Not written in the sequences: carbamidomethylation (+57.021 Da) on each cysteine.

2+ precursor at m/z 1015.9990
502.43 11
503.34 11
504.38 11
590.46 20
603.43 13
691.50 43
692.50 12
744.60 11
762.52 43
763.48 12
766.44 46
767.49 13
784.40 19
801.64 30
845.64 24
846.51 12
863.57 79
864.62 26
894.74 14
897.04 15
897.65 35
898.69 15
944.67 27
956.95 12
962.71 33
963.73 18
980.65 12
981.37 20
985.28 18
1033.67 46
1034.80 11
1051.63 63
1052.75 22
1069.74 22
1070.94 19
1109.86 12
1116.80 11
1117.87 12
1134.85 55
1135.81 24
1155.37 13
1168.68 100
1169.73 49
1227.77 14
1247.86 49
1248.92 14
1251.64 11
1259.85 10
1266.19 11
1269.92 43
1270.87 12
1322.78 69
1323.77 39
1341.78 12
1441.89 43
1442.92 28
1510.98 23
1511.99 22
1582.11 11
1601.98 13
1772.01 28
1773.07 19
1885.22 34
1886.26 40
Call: [+27.9949]-GEFTGTYITAVTATSNEIK (prob. 0.75) or GEFT[+27.9949]GTYITAVTATSNEIK (prob. 0.10)
The peaks do not settle the modification site.
Precursor neutral mass: 2029.983 Da
Marked peaks (first sequence): 1168.68 (b11+) | 863.57 (y8+) | 1322.78 (b13-H2O+) | 1051.63 (b10-H2O+) | 1134.85 (y11+) | 1169.73 (b11+ isotope) | 1247.86 (y12+) | 766.44 (b7-H2O+) | 1033.67 (y10+) | 1441.89 (b14+) | 762.52 (y7+) | 1269.92 (b12+) | 691.50 (y6+) | 1886.26 (b18+ isotope) | 1323.77 (b13-H2O+ isotope) | 897.65 (b8+) | 1885.22 (b18+) | 962.71 (y9+) | 1442.92 (b14+ isotope) | 1772.01 (b17+) | 944.67 (y9-H2O+) | 864.62 (y8+ isotope) | 845.64 (y8-H2O+) | 1135.81 (y11+ isotope) | 1510.98 (b15-H2O+) | 1052.75 (b10-H2O+ isotope) | 1069.74 (b10+) | 590.46 (y5+) | 1773.07 (b17+ isotope) | 1070.94 (b10+ isotope) | 784.40 (b7+) | 963.73 (y9+ isotope) | 898.69 (b8+ isotope) | 1248.92 (y12+ isotope) | 767.49 (b7-H2O+ isotope) | 603.43 (b6-H2O+) | 1270.87 (b12+ isotope) | 980.65 (b9-H2O+) | 763.48 (y7+ isotope) | 846.51 (y8-H2O+ isotope) | 692.50 (y6+ isotope) | 1034.80 (y10+ isotope) | 503.34 (y4+) | 1116.80 (y11-H2O+) | 502.43 (b5-H2O+) | 1251.64 (b12-H2O+) | 744.60 (y7-H2O+)

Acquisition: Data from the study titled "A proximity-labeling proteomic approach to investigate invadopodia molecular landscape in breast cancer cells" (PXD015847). Source organism: Homo sapiens. Cleaved with trypsin. The experiment used LTQ Orbitrap Velos as its mass spectrometer. Low-resolution MS/MS; allow 0.5 m/z on fragment masses.